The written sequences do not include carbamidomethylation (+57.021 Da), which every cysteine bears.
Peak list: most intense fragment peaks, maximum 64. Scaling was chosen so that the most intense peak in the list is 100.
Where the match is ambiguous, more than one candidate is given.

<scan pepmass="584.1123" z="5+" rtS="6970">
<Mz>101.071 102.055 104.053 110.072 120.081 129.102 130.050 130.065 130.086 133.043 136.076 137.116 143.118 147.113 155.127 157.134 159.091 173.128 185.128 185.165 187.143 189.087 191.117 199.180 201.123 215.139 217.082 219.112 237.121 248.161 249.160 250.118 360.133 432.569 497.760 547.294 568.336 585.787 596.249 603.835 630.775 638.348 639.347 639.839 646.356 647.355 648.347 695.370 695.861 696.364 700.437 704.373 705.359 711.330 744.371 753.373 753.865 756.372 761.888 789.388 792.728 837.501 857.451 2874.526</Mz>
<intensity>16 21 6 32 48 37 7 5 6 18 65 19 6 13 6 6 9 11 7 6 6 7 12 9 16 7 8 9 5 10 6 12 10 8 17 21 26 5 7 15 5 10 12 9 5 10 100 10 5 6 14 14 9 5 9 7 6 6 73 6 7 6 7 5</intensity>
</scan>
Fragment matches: 147.113 is y1, 248.161 is y2, 700.437 is y6, 837.501 is y7, 568.336 is y10^2, 648.347 is y11^2, 432.569 is y11^3, 744.371 is b6, 857.451 is b7, 497.760 is b8^2, 547.294 is b9^2, 603.835 is b10^2, 647.355 is b11^2, 704.373 is b12^2, 761.888 is b13^2, 129.102 is y1-H2O, 130.086 is y1-NH3, 639.347 is y11-H2O^2, 639.839 is y11-NH3^2, 638.348 is b11-H2O^2, 695.370 is b12-H2O^2, 695.861 is b12-NH3^2, 753.373 is b13-NH3^2, 173.128 is internal IS-CO, 201.123 is internal IS, 360.133 is internal CAQ, 101.071 is Imm-Q, 110.072 is Imm-H, 133.043 is Imm-C(cam), 696.364 is b12-NH3^2 isotope
Proposed peptide: KLQCVDLHVISNDVCAQVHPQKVTK
Match probability: 0.99
Molecular formula: C125H210N38O38S2 | Share of listed intensity explained: 60% | Cleavages seen: 14 of 24 | Species: Homo sapiens | Measured neutral mass: 2915.525 Da

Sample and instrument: Source organism: Homo sapiens. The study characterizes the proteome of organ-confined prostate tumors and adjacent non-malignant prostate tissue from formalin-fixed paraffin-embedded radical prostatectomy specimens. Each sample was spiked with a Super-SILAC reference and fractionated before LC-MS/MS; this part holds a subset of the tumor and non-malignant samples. Sample conditions: material: prostate tissue (FFPE radical prostatectomy); extract: whole cell protein extract, SAX fractionated; method: Super-SILAC spike-in reference, Q Exactive. Proteolysis: trypsin. Fragmentation type: HCD.